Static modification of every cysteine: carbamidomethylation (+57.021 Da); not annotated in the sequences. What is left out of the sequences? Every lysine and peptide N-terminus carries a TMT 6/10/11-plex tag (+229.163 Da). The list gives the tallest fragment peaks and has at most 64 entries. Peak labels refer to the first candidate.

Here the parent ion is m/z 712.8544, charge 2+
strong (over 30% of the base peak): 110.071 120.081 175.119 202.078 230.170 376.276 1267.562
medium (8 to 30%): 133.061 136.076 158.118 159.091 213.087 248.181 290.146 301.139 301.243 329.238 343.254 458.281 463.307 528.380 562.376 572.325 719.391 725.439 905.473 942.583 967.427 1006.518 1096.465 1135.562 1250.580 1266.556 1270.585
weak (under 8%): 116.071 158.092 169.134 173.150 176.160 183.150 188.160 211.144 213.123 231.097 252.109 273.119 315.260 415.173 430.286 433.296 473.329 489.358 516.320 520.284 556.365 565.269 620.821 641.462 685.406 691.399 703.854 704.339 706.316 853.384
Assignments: 175.119 y1+, 290.146 y2+, 706.316 y5+, 853.384 y6+, 967.427 y7+, 1096.465 y8+, 329.238 b1+, 458.281 b2+, 572.325 b3+, 719.391 b4+, 905.473 b5+, 1006.518 b6+, 1135.562 b7+, 1250.580 b8+, 158.092 y1-NH3+, 273.119 y2-NH3+, 252.109 y4-NH3++, 301.243 a1+, 430.286 a2+, 691.399 a4+, 703.854 precursor-H2O++, 704.339 precursor-NH3++, 120.081 imm. F, 159.091 imm. W, 230.170 intact tag
Sequence: VENFWTEDR [99%]
PTMs: only the fixed ones
Mass error: +0.5 ppm
Intensity explained: 48%
Backbone bonds with an ion: 8 of 8
Stretches of unproven order: none

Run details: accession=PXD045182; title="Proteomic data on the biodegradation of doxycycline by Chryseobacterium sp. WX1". Source species: Chryseobacterium sp. P567. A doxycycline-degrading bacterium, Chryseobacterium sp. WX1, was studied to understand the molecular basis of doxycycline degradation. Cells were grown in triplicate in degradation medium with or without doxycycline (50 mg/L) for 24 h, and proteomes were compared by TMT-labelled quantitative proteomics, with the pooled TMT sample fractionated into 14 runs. The sample: strain: WX1; material: cells; time: 24 h; medium: doxycycline degradation medium. Proteolysis was carried out with trypsin. Acquisition details: instrument Orbitrap Exploris 480, fragmentation HCD.